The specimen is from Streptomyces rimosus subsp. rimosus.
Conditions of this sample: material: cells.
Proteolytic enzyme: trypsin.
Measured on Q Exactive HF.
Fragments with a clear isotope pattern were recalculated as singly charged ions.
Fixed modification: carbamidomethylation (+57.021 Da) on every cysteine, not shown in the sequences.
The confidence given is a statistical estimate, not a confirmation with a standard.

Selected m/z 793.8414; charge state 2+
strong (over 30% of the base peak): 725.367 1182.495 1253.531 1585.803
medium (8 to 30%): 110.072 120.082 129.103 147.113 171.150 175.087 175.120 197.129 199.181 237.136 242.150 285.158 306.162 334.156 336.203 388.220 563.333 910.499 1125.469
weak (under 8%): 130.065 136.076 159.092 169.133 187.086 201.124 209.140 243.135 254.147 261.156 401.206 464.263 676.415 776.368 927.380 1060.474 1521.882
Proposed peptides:
1) FWAGPTSDEEYER	highly likely
Calculated monoisotopic mass: 1585.6685 Da; Precursor error: -0.2 ppm; From protein: Anaerobic glycerol-3-phosphate dehydrogenase subunit C (glpC, A0ABY3YT75); Taxon: Streptomyces rimosus; Observed mass: 1585.668 Da; Residues the ladder does not order: F1-W2, P5-T6, S7-E12
Labelled peaks:
  175.120 y1
  927.380 y7
  1125.469 y9
  1182.495 y10
  1253.531 y11
  334.156 b2
  306.162 a2
  120.082 Imm-F
  136.076 Imm-Y
  159.092 Imm-W